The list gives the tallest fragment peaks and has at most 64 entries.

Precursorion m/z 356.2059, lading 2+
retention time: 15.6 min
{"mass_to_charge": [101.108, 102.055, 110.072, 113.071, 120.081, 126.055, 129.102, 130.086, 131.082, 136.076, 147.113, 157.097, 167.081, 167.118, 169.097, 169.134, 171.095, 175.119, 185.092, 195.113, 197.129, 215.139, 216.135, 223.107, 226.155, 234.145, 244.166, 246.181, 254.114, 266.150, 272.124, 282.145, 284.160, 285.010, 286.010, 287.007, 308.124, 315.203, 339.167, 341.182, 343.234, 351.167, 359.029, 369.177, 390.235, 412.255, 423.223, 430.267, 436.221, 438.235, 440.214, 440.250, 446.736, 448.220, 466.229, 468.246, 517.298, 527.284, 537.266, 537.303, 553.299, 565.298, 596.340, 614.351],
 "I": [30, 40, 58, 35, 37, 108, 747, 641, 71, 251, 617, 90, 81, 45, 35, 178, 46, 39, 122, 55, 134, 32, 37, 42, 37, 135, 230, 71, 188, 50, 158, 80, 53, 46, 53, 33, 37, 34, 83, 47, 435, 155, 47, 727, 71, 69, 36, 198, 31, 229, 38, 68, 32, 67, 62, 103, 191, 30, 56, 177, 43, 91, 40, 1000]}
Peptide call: PPSSPVK (near certain, 99%)
Formula: C32H54N8O10
Calculated monoisotopic mass: 710.3963 Da
Error: +1.3 ppm
Backbone bonds with an ion: 6 of 6
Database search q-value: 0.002
From protein: Collagen alpha-1(XIV) chain (COL14A1, A0A9L0RD15)
Order taken from the database: none
Explained peaks: 101.108 -> immonium K, 129.102 -> y_1-H2O, 130.086 -> y_1-NH3, 147.113 -> y_1, 157.097 -> int PS-CO, 167.081 -> int PS-H2O, 167.118 -> a_2, 169.134 -> int PV-CO, 185.092 -> int PS, 195.113 -> b_2, 197.129 -> int PV, 246.181 -> y_2, 254.114 -> int PSS-H2O, 266.150 -> int SPV-H2O, 272.124 -> int PSS, 282.145 -> b_3, 284.160 -> int SPV, 341.182 -> a_4, 343.234 -> y_3, 351.167 -> b_4-H2O, 369.177 -> b_4, 412.255 -> y_4-H2O, 430.267 -> y_4, 438.235 -> a_5, 448.220 -> b_5-H2O, 466.229 -> b_5, 468.246 -> int PSSPV, 517.298 -> y_5, 537.303 -> a_6, 565.298 -> b_6, 596.340 -> y_6-H2O, 614.351 -> y_6

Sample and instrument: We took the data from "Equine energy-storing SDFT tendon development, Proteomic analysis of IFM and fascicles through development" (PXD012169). The sample is from Equus caballus. Conditions of this sample: material: superficial digital flexor tendon fascicles; time: foetus (6-9 months gestation). The digest was prepared with trypsin. The data come from Q Exactive.